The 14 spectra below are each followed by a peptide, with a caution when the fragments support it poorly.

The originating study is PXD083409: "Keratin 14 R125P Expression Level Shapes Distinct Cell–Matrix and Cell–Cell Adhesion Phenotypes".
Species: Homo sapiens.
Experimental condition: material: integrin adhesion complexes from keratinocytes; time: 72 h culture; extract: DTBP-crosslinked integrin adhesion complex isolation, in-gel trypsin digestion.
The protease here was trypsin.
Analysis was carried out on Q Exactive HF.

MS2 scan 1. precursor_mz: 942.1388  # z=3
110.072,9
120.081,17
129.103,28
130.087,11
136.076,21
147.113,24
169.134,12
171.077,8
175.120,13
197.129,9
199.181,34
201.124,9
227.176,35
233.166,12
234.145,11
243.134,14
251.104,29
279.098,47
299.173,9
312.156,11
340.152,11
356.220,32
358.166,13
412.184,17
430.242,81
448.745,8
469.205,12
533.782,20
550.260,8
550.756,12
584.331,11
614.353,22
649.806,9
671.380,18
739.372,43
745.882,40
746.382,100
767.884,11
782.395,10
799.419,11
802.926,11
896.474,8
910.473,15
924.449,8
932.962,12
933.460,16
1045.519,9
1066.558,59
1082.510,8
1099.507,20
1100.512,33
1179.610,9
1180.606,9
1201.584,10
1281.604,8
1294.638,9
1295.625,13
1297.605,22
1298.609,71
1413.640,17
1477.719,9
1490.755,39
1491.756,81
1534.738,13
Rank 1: QGLLQGMAYTVQGP[Oxidation]P[Oxidation]GQP[Oxidation]GPQGPP[Oxidation]GISK
Chance of being right: 0.35
Neutral mass: 2823.395 Da
Fragment assignments:
147.113	y1
234.145	y2
614.353	y6
671.380	y7
896.474	y9
448.745	y9^2+
1066.558	y11
533.782	y11^2+
1477.719	y15
739.372	y15^2+
1534.738	y16
767.884	y16^2+
299.173	b3
799.419	b8
129.103	y1-H2O
130.087	y1-NH3
782.395	b8-NH3
1045.519	b10-H2O
412.184	int. QGP[Oxidation]P[Oxidation]
469.205	int. P[Oxidation]GQP[Oxidation]G
550.260	int. P[Oxidation]GPQGP
136.076	imm. Y

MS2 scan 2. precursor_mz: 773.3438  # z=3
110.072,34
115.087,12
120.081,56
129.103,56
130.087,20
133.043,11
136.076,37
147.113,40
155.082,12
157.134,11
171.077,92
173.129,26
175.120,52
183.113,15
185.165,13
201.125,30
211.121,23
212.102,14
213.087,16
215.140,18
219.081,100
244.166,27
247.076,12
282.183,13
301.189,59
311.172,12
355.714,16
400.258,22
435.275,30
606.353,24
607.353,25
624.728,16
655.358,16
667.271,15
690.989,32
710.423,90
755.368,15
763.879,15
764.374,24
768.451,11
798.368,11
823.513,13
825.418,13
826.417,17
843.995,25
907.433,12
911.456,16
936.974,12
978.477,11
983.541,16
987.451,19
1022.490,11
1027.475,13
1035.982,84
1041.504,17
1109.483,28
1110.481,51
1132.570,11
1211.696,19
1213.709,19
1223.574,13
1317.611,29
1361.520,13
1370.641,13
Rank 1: MPC[Carbamidomethyl]DEESGRC[Carbamidomethyl]LC[Carbamidomethyl]LPNVVGPK
Chance of being right: 0.90
Monoisotopic mass: 2317.0323 Da
Explained intensity: 22%
Neutral mass: 2317.010 Da
Order taken from the database: M1-L11, P14-V16
Fragment assignments:
147.113	y1
244.166	y2
301.189	y3
400.258	y4
710.423	y7
355.714	y7^2+
823.513	y8
983.541	y9
129.103	y1-H2O
130.087	y1-NH3
133.043	imm. C(cam)

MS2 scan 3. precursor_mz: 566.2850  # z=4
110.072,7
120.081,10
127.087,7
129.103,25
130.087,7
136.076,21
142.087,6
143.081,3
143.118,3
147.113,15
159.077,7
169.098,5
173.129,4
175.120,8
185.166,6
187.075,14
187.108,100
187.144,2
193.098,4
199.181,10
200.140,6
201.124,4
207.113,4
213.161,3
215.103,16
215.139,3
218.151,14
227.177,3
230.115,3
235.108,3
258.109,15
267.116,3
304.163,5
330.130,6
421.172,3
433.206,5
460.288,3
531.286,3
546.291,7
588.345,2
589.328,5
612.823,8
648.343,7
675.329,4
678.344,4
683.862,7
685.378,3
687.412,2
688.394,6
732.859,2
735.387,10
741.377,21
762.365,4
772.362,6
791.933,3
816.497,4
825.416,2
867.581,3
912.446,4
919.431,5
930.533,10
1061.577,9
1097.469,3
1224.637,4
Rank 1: AKTQIN[Deamidated]SQLRPMMSELEER
Chance of being right: 0.50
Lower-ranked matches: AKTQ[Deamidated]INSQLRPMMSELEER 0.20; AKTQINSQ[Deamidated]LRPMMSELEER 0.15
These differ only in where the modification sits.
Neutral mass: 2261.111 Da
Fragment assignments for the first candidate:
175.120	y1
304.163	y2
433.206	y3
546.291	y4
675.329	y5
762.365	y6
200.140	b2

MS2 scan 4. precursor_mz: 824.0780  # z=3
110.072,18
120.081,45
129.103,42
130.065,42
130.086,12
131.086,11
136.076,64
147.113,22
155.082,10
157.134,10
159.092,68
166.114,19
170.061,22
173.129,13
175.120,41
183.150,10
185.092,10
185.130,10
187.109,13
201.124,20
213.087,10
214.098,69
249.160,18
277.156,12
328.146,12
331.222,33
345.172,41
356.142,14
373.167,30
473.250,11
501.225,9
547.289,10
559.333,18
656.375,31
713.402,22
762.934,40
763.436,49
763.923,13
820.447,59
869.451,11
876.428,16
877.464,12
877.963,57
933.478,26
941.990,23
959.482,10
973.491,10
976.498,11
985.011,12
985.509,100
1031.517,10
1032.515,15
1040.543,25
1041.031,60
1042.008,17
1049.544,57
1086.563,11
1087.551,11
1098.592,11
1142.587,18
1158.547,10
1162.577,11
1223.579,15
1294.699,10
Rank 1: WWQSQN[Deamidated]DVNPVSLQLDLDRR
Chance of being right: 0.95
Monoisotopic mass: 2469.2037 Da
Explained intensity: 57%
Neutral mass: 2469.212 Da
Order taken from the database: P10-D16, L17-D18
Fragment assignments:
175.120	y1
331.222	y2
166.114	y2^2+
559.333	y4
656.375	y11^2+
713.402	y12^2+
762.934	y13^2+
820.447	y14^2+
877.963	y15^2+
941.990	y16^2+
985.509	y17^2+
1049.544	y18^2+
1142.587	y19^2+
373.167	b2
501.225	b3
1098.592	y9-NH3
869.451	y15-NH3^2+
933.478	y16-NH3^2+
976.498	y17-H2O^2+
1040.543	y18-H2O^2+
1041.031	y18-NH3^2+
345.172	a2
173.129	int. SL-CO
187.109	int. VS
201.124	int. SL
159.092	imm. W
763.436	y13^2+ 13C

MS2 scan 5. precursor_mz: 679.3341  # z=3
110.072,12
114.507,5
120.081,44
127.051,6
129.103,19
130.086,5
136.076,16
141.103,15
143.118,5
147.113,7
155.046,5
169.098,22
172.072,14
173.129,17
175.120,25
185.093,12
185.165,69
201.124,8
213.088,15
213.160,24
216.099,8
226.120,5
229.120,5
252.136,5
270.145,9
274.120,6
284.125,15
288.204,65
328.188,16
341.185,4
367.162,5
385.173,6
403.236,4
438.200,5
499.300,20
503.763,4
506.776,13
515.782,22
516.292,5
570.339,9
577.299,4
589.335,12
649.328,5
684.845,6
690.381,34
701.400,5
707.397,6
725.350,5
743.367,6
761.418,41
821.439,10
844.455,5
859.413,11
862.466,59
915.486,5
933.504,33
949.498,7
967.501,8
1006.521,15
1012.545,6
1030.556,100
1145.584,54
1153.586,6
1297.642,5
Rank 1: DLLPMTDPFGSTSDAVIEK
Chance of being right: 0.90
Monoisotopic mass: 2034.9820 Da
Explained intensity: 23%
Neutral mass: 2034.980 Da
Order taken from the database: D1-L2, L3-P8, S13-E18
Fragment assignments:
147.113	y1
761.418	y7
862.466	y8
949.498	y9
1006.521	y10
503.763	y10^2+
1153.586	y11
577.299	y11^2+
229.120	b2
129.103	y1-H2O
130.086	y1-NH3
844.455	y8-H2O
725.350	y14-NH3^2+
201.124	a2
120.081	imm. F

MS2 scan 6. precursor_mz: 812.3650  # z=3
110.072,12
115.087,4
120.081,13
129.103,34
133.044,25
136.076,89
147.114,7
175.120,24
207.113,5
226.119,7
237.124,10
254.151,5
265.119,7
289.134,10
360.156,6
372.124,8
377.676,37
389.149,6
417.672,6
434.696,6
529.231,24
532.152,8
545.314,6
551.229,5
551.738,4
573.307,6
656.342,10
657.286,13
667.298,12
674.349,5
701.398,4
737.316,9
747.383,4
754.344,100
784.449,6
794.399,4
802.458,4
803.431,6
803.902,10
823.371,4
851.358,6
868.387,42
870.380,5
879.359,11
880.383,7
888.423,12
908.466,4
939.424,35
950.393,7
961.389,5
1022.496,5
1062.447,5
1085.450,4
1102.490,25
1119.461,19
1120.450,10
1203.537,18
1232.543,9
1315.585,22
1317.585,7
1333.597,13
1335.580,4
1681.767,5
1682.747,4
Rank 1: C[Pyro-carbamidomethyl]DLC[Carbamidomethyl]KPGFTGLTYANPQGC[Carbamidomethyl]HR
Chance of being right: 0.70
Neutral mass: 2434.073 Da
Fragment assignments:
175.120	y1
529.231	y4
265.119	y4^2+
657.286	y5
754.344	y6
377.676	y6^2+
868.387	y7
434.696	y7^2+
939.424	y8
1102.490	y9
1203.537	y10
888.423	y16^2+
372.124	b3
532.152	b4
961.389	b8
1062.447	b9
1119.461	b10
1232.543	b11
1333.597	b12
667.298	b12^2+
737.316	y6-NH3
851.358	y7-NH3
1085.450	y9-NH3
551.229	b10-H2O^2+
1315.585	b12-H2O
226.119	int. PQ
289.134	int. C[Carbamidomethyl]K
389.149	int. DLC[Carbamidomethyl]
573.307	int. PGFTGL
110.072	imm. H
120.081	imm. F
133.044	imm. C(cam)
136.076	imm. Y

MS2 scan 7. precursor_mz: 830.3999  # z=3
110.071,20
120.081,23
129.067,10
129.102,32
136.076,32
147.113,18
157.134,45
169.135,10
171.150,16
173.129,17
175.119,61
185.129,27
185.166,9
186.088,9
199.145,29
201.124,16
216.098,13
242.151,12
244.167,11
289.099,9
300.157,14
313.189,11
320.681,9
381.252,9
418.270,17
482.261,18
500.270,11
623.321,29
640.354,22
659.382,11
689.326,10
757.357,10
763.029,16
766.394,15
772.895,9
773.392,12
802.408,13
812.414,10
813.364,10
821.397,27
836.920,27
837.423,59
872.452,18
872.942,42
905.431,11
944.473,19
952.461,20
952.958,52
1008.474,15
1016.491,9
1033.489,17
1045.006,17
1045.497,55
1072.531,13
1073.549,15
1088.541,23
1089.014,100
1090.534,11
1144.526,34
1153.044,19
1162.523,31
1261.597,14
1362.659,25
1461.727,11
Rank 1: ALQSGQ[Deamidated]C[Carbamidomethyl]AGAALDVFTEEPPRDR
Chance of being right: 0.50
Neutral mass: 2488.178 Da
Fragment assignments:
175.119	y1
640.354	y5
320.681	y5^2+
623.321	y10^2+
772.895	y13^2+
836.920	y15^2+
872.452	y16^2+
952.461	y17^2+
1045.497	y19^2+
1089.014	y20^2+
1153.044	y21^2+
185.129	b2
313.189	b3
1008.474	y18-NH3^2+
1144.526	y21-NH3^2+
157.134	a2
289.099	int. C[Carbamidomethyl]AG
300.157	int. ALD
120.081	imm. F
773.392	y13^2+ 13C

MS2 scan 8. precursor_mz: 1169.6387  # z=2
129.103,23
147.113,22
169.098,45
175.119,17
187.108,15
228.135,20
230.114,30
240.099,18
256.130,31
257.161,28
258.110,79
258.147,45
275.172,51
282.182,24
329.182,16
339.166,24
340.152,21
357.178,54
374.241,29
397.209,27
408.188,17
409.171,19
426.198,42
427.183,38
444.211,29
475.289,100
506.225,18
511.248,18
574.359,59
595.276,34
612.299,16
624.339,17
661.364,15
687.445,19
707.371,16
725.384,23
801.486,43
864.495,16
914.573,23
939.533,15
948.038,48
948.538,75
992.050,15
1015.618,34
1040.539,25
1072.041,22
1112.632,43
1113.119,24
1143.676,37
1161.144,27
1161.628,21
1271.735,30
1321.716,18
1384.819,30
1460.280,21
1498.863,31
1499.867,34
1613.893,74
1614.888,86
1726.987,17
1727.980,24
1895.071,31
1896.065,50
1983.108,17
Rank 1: QEVSPALN[Deamidated]NLQQTLNIVTVQK
Chance of being right: 0.70
Lower-ranked matches: QEVSPALNN[Deamidated]LQQTLNIVTVQK 0.25
These differ only in where the modification sits.
Neutral mass: 2337.263 Da
Fragment assignments for the first candidate:
147.113	y1
275.172	y2
374.241	y3
475.289	y4
574.359	y5
687.445	y6
801.486	y7
914.573	y8
1015.618	y9
1143.676	y10
1271.735	y11
1384.819	y12
1498.863	y13
1613.893	y14
1726.987	y15
1895.071	y17
948.038	y17^2+
258.110	b2
357.178	b3
444.211	b4
612.299	b6
725.384	b7
129.103	y1-H2O
257.161	y2-H2O
258.147	y2-NH3
240.099	b2-H2O
339.166	b3-H2O
340.152	b3-NH3
426.198	b4-H2O
427.183	b4-NH3
595.276	b6-NH3
707.371	b7-H2O
230.114	a2
329.182	a3
169.098	int. PA
187.108	int. VS
228.135	int. NL
256.130	int. SPA
282.182	int. PAL
397.209	int. PALN[Deamidated]
624.339	int. PALN[Deamidated]NL
948.538	y17^2+ 13C
1499.867	y13 13C
1614.888	y14 13C
1727.980	y15 13C
1896.065	y17 13C

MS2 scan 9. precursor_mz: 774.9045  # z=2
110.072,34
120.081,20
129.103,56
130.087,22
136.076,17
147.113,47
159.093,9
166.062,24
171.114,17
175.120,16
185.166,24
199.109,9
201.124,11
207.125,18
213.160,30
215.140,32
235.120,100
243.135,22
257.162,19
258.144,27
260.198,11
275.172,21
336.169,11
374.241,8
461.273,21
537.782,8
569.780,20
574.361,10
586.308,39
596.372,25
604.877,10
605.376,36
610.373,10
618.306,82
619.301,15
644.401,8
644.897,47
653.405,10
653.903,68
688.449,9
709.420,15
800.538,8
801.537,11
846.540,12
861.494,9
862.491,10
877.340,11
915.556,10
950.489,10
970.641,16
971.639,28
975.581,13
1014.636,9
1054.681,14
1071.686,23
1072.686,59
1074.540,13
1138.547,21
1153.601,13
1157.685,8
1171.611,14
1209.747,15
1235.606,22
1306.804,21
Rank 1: VLTPPM[Oxidation]GTVM[Dioxidation]DVLK
Chance of being right: 0.35
Neutral mass: 1547.794 Da
Fragment assignments:
147.113	y1
260.198	y2
1138.547	y10
569.780	y10^2+
1235.606	y11
618.306	y11^2+
213.160	b2
129.103	y1-H2O
130.087	y1-NH3
537.782	y10-CH4SO^2+
1171.611	y11-CH4SO
586.308	y11-CH4SO^2+
185.166	a2
258.144	int. GTV

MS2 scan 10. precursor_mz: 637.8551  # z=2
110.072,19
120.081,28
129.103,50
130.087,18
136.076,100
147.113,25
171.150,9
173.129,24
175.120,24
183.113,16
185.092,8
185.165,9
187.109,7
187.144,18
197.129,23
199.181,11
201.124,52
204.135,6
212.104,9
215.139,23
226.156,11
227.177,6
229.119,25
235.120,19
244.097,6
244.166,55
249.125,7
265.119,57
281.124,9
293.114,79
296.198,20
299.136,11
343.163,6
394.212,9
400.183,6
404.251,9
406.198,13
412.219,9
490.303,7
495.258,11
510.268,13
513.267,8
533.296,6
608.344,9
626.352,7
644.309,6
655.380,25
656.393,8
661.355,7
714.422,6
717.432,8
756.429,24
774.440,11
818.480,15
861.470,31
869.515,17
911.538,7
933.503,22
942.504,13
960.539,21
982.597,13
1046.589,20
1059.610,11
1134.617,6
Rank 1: unassigned
Neutral mass: 1273.696 Da

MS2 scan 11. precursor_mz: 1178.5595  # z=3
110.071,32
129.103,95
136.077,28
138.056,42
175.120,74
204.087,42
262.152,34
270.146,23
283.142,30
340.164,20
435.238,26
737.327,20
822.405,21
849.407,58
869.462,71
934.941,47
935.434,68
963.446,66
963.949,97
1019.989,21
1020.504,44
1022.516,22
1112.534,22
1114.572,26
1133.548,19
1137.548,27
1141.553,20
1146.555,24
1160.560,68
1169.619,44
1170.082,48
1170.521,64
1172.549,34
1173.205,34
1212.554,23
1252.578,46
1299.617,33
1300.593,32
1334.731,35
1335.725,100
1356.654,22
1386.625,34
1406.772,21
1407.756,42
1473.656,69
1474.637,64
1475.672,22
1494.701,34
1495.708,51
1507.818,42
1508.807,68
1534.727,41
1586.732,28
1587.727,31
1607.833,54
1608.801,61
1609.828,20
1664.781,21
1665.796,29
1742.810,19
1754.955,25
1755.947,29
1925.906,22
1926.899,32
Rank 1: KISENSYSLDDLEIGPGQLSSSTFDSEKNESR selected as M+1
Chance of being right: 0.90
Monoisotopic mass: 3531.6489 Da
Explained intensity: 40%
Neutral mass: 3532.657 Da (M+1 peak)
Order taken from the database: K1-Y7, S8-L9, L12-E13, P16-Q18, T23-D25, S26-E30
Fragment assignments:
175.120	y1
262.152	y2
849.407	y7
1212.554	y10
1386.625	y12
1473.656	y13
737.327	y13^2+
1586.732	y14
934.941	y17^2+
1925.906	y18
963.446	y18^2+
1019.989	y19^2+
822.405	b7
1022.516	b9
1137.548	b10
1252.578	b11
1494.701	b13
1664.781	b15
1172.549	prec-NH3^3+
283.142	int. PGQ
340.164	int. GPGQ
136.077	imm. Y
963.949	y18^2+ 13C
1495.708	b13 13C
1587.727	y14 13C
1665.796	b15 13C
1926.899	y18 13C

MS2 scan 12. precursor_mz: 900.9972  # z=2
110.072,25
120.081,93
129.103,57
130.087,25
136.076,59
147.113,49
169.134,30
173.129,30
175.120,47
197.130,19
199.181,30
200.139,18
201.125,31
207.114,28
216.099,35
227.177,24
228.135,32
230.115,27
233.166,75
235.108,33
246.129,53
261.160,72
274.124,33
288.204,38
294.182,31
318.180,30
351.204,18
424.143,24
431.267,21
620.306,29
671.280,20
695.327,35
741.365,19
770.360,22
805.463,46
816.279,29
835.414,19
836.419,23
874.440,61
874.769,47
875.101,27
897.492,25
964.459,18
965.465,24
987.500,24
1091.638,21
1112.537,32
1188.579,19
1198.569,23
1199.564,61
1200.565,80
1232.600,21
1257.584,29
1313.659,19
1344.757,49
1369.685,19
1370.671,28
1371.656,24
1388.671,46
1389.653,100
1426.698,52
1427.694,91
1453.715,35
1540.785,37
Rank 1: AASINPTELVPYGLSLR
Chance of being right: 0.80
Neutral mass: 1799.980 Da
Fragment assignments:
175.120	y1
288.204	y2
805.463	y7
1344.757	y12
230.115	b3
136.076	imm. Y

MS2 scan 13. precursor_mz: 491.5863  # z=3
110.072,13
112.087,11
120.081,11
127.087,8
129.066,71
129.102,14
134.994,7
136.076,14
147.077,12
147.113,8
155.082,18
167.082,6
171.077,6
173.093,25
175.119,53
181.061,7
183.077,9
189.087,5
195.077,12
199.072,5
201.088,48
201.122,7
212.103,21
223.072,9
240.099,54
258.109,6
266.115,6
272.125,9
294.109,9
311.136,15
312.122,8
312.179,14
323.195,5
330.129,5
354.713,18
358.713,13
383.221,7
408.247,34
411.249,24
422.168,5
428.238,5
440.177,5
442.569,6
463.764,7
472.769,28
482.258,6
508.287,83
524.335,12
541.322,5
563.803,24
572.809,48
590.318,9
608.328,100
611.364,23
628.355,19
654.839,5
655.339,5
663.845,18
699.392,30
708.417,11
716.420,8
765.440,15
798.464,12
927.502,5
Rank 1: none found
Neutral mass: 1471.737 Da

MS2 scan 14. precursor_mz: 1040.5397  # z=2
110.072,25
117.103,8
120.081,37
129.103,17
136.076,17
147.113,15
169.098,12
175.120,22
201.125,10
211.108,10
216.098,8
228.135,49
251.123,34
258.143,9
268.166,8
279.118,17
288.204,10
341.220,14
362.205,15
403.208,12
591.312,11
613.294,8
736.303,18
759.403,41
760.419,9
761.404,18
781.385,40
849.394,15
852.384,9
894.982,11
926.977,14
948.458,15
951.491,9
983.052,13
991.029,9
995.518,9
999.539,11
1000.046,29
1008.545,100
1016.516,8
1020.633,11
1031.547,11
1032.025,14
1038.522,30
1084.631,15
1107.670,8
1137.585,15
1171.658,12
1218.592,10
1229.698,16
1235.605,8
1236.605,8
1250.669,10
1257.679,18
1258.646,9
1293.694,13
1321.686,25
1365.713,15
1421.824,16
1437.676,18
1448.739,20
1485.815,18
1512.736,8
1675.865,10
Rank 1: none found
Neutral mass: 2079.065 Da